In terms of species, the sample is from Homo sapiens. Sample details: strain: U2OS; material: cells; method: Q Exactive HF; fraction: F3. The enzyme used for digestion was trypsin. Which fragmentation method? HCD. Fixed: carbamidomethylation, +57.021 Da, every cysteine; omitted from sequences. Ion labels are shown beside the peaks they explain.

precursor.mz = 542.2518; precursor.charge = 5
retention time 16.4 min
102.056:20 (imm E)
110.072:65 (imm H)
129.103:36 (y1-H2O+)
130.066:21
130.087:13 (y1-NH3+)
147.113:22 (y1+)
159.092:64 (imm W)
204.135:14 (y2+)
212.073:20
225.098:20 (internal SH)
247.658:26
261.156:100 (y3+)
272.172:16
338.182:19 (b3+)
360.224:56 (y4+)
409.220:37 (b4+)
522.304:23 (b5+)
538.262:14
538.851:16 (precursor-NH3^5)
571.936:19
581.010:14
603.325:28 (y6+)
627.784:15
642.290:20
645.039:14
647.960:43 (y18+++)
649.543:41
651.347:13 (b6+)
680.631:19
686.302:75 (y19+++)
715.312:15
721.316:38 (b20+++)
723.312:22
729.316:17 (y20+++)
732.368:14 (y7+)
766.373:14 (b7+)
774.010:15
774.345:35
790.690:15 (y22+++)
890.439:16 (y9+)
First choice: LSHALEDGGDHHHHHHSAEGWVGGK
Match confidence: high
Modifications: none
Molecular formula: C116H163N41O36
Mass error: +1.5 ppm
Bond coverage: 13 of 24
From protein: Ankyrin repeat domain-containing protein SOWAHC (SOWAHC, Q53LP3)
Position in protein: 428-452
Organism: Homo sapiens
Observed mass: 2706.223 Da